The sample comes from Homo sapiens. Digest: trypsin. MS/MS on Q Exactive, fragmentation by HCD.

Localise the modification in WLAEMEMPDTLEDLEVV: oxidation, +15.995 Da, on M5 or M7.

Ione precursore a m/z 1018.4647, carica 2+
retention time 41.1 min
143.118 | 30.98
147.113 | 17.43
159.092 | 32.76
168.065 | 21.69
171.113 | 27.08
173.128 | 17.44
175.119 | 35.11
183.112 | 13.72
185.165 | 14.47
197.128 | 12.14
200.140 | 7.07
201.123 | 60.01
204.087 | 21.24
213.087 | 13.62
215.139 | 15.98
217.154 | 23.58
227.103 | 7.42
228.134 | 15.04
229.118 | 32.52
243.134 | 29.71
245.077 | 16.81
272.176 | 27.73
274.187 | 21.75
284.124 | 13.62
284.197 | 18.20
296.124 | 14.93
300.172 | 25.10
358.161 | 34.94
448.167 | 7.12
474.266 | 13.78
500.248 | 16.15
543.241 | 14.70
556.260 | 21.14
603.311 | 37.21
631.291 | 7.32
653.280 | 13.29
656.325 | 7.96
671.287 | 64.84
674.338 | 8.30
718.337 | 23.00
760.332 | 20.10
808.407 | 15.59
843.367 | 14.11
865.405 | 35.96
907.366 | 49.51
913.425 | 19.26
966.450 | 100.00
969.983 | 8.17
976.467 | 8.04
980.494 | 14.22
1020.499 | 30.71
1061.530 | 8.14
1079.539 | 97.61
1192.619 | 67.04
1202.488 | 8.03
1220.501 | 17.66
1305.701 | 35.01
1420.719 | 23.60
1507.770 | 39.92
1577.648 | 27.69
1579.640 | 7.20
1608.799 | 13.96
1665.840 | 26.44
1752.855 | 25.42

The modification is on M7: WLAEMEM[Oxidation]PDTLEDLEVV. Checked against b5+ at 631.291 and b6+ at 760.332: M7 fits, no fit for M5.

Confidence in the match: high
Labelled peaks: b7+ 907.37, imm. W 159.09, a2+ 272.18, b13+ 1577.65, b2+ 300.17, y2+ 217.15, b6+ 760.33, b10+ 1220.50, b4+ 500.25, b7-CH4SO+ 843.37, b10-H2O+ 1202.49, b5+ 631.29